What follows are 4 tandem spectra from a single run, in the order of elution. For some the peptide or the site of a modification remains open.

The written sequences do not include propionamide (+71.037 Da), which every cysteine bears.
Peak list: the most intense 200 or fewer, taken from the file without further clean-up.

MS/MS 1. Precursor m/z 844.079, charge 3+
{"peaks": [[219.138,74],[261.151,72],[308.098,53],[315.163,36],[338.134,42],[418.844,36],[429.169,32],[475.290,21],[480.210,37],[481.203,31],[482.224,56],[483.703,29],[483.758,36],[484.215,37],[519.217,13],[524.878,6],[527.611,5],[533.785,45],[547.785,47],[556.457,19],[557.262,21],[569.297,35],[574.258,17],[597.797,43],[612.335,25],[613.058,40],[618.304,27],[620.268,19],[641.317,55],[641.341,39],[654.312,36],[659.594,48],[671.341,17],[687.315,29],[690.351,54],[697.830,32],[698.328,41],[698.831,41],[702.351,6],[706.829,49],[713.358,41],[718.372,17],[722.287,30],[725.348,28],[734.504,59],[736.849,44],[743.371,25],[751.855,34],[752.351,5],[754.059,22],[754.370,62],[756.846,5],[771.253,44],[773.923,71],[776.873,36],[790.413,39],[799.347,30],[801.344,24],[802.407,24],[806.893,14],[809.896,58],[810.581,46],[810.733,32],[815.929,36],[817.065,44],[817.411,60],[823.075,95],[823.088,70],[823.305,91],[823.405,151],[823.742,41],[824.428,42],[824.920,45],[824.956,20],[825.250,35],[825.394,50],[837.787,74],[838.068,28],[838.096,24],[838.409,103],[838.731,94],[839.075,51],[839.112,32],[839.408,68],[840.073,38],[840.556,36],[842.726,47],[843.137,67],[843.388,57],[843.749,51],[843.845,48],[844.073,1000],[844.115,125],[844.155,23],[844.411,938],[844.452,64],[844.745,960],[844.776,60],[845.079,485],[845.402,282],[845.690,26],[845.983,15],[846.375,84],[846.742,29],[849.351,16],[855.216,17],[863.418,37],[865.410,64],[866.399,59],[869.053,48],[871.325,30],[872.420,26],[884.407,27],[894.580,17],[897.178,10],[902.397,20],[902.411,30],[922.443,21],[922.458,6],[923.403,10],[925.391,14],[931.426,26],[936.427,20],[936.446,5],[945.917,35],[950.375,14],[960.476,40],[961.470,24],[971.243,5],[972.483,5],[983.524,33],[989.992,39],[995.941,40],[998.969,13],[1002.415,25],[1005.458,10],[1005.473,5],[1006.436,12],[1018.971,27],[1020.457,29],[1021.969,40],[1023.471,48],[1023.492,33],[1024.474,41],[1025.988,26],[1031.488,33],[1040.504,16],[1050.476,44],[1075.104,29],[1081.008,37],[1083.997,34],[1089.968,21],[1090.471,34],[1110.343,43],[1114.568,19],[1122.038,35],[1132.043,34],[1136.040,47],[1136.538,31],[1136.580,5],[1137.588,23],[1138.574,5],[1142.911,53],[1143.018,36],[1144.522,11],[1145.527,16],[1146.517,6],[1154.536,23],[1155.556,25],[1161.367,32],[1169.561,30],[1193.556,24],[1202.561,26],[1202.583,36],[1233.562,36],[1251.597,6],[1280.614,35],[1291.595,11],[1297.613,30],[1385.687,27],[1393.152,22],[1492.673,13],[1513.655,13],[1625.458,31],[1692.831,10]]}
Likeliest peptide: unidentified
Neutral mass: 2529.215 Da

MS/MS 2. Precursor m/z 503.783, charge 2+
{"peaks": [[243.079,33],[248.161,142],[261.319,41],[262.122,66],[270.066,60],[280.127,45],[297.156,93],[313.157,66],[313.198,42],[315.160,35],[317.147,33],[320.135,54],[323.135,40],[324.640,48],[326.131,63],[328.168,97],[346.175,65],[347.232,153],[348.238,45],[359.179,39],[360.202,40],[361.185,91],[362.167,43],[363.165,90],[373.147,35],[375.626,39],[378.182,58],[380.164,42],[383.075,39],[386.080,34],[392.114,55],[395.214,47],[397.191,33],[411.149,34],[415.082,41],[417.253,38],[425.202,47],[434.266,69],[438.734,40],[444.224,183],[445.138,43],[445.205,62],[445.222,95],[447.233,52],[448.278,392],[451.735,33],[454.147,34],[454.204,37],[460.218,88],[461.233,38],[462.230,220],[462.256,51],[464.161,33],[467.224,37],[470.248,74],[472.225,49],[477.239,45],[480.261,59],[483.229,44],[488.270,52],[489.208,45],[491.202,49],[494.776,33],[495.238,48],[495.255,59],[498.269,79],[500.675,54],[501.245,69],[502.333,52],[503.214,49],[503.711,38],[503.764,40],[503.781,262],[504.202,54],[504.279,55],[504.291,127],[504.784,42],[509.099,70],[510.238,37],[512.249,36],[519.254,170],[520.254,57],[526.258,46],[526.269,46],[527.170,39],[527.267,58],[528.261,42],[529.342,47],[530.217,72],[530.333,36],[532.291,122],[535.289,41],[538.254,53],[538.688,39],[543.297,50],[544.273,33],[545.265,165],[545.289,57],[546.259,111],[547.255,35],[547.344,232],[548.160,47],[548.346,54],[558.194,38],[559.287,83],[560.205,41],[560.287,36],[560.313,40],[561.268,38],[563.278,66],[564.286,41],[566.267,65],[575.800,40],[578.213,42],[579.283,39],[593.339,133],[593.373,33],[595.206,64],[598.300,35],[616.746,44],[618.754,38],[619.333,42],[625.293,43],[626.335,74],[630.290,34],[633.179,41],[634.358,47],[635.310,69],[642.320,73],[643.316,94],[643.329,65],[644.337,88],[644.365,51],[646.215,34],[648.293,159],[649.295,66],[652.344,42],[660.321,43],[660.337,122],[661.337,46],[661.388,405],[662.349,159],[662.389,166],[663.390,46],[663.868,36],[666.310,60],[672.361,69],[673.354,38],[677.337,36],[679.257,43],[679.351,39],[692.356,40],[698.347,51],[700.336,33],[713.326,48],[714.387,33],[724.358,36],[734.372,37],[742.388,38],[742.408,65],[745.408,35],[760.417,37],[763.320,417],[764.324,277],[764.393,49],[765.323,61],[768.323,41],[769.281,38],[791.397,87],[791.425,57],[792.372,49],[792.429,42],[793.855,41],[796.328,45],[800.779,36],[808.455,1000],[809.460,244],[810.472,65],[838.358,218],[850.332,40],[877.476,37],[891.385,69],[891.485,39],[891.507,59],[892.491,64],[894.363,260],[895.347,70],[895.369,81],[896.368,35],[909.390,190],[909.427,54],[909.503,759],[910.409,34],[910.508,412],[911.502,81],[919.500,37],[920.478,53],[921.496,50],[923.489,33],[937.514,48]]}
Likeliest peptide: PTFNVTVTK
Chance of being right: 99%
Formula: C46H75N11O14; Bond coverage: 7 of 8; Neutral mass: 1005.551 Da; Termini: one end was not made by the enzyme; Order taken from the database: T8-K9
Fragment ions:
* 248.16 = y2
* 328.17 = b3-H2O
* 346.18 = b3
* 347.23 = y3
* 348.24 = y3 13C
* 361.19 = int(FNV)
* 363.17 = int(TFN)
* 448.28 = y4
* 460.22 = b4
* 494.78 = precursor-H2O^2+
* 503.78 = precursor^2+
* 504.28 = precursor^2+ 13C
* 504.78 = precursor^2+ 13C2
* 547.34 = y5
* 548.35 = y5 13C
* 559.29 = b5
* 560.29 = b5 13C
* 642.32 = b6-H2O
* 643.32 = b6-NH3
* 644.37 = y6-NH3
* 660.34 = b6
* 661.34 = b6 13C
* 661.39 = y6
* 662.39 = y6 13C
* 663.39 = y6 13C2
* 791.43 = y7-NH3
* 792.43 = y7-NH3 13C
* 808.46 = y7
* 809.46 = y7 13C
* 891.49 = y8-H2O
* 909.50 = y8
* 910.51 = y8 13C

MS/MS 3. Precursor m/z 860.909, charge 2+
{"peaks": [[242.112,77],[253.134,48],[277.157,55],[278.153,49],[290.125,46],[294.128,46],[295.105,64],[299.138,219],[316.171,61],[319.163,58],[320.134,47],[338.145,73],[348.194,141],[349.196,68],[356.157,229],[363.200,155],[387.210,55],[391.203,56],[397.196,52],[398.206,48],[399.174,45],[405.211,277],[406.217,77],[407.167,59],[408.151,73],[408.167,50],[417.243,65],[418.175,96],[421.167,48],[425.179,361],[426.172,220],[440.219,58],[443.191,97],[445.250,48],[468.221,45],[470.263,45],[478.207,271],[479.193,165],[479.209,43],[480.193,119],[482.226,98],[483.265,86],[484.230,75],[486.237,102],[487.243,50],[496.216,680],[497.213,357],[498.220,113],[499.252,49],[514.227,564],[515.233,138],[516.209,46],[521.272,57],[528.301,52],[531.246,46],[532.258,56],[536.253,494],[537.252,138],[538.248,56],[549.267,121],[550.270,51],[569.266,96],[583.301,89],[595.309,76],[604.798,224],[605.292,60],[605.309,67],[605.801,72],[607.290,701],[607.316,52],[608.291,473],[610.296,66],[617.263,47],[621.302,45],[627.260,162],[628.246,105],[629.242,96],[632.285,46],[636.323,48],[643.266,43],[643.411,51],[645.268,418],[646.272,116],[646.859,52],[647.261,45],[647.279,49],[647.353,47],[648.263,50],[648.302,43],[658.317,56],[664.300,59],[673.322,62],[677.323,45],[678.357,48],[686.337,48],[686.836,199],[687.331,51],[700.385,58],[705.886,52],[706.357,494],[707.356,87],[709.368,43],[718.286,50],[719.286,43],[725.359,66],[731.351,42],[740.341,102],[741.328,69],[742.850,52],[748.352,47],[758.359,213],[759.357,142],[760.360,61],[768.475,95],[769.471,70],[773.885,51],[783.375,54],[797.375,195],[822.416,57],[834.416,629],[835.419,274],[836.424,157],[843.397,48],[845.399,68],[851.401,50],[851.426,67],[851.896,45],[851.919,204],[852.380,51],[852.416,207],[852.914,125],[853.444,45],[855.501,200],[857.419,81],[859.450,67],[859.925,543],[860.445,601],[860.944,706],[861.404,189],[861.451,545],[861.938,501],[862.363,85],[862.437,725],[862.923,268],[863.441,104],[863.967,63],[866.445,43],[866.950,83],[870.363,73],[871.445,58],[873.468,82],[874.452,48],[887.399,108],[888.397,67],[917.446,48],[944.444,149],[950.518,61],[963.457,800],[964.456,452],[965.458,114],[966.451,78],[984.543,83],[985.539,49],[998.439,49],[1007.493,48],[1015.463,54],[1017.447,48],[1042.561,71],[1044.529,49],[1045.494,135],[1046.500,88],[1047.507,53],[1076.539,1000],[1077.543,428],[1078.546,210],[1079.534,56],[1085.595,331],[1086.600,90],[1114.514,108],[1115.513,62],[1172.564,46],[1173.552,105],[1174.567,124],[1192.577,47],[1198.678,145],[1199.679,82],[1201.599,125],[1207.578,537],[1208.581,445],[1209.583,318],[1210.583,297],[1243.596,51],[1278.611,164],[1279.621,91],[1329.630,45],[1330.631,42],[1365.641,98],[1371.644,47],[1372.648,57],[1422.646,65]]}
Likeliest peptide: FATASADGQ[Deamidated]IYIYDGK
Chance of being right: 45%
Neutral mass: 1719.803 Da
Fragment ions:
* 319.16 = y3
* 391.20 = b4
* 482.23 = y4
* 521.27 = a6
* 549.27 = b6
* 550.27 = b6 13C
* 595.31 = y5
* 664.30 = b7
* 742.85 = y14-H2O^2+
* 758.36 = y6
* 759.36 = y6 13C
* 760.36 = y6 13C2
* 851.92 = precursor-H2O^2+
* 852.42 = precursor-H2O^2+ 13C
* 852.91 = precursor-H2O^2+ 13C2
* 853.44 = y7-H2O
* 871.45 = y7
* 963.46 = b10
* 964.46 = b10 13C
* 965.46 = b10 13C2
* 1172.56 = y10
* 1243.60 = y11

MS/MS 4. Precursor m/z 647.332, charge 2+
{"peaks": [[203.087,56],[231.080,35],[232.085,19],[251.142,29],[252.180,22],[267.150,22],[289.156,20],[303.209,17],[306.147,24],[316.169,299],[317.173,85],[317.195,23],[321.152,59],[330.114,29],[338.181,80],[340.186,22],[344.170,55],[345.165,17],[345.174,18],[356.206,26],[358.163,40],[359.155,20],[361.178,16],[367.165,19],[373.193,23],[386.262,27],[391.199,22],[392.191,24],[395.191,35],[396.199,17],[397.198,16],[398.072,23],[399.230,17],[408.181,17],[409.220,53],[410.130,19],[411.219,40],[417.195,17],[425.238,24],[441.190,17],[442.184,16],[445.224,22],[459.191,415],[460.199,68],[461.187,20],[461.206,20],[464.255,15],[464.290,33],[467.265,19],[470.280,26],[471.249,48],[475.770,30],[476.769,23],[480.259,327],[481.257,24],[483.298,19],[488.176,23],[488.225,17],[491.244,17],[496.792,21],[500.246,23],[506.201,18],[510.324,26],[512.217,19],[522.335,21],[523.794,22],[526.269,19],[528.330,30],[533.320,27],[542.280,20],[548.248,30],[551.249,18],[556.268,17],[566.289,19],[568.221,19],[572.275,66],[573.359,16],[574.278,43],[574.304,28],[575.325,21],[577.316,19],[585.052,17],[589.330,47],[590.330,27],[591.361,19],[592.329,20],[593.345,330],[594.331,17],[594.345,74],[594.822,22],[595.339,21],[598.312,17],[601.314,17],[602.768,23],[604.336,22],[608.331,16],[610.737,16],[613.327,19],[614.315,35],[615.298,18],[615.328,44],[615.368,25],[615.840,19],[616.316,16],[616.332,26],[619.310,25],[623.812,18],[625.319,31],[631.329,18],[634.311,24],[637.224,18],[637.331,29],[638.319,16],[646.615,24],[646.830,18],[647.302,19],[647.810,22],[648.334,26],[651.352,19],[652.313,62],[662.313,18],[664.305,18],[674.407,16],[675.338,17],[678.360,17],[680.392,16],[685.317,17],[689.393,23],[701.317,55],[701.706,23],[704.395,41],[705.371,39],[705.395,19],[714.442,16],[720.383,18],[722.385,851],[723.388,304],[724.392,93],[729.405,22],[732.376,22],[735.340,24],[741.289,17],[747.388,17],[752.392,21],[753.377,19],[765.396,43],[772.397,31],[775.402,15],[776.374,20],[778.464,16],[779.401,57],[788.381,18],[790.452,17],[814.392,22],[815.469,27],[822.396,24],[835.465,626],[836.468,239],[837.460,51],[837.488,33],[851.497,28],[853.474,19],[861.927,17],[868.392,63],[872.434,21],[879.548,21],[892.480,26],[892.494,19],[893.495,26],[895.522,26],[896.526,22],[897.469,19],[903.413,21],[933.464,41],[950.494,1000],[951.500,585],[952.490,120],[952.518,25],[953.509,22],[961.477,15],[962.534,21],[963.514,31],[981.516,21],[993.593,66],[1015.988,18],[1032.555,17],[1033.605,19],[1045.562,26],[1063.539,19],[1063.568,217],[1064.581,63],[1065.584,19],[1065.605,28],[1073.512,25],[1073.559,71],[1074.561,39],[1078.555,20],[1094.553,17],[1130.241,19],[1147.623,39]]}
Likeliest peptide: [Formyl]-MALDIEIAAYR
Chance of being right: 90%
Formula: C57H92N14O18S; Bond coverage: 8 of 10; Neutral mass: 1292.649 Da; Order taken from the database: M1-A2, Y10-R11
Fragment ions:
* 203.09 = a2
* 231.08 = b2
* 306.15 = int(AAY)
* 316.17 = a3
* 317.17 = a3 13C
* 321.15 = y2-NH3
* 338.18 = y2
* 358.16 = int(DIE)
* 392.19 = y3-NH3
* 409.22 = y3
* 459.19 = b4
* 471.25 = int(LDIE)
* 480.26 = y4
* 572.28 = b5
* 593.35 = y5
* 594.35 = y5 13C
* 638.32 = precursor-H2O^2+
* 701.32 = b6
* 722.39 = y6
* 723.39 = y6 13C
* 724.39 = y6 13C2
* 814.39 = b7
* 835.47 = y7
* 836.47 = y7 13C
* 933.46 = y8-NH3
* 950.49 = y8
* 951.50 = y8 13C
* 1045.56 = y9-H2O
* 1063.57 = y9
* 1064.58 = y9 13C
* 1065.58 = y9 13C2

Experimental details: Source species: Homo sapiens. Recorded for this sample: material: cerebral cortex; clinical group: Alzheimer disease; extract: sarkosyl-insoluble fraction. Digest: trypsin. Recorded on timsTOF Pro.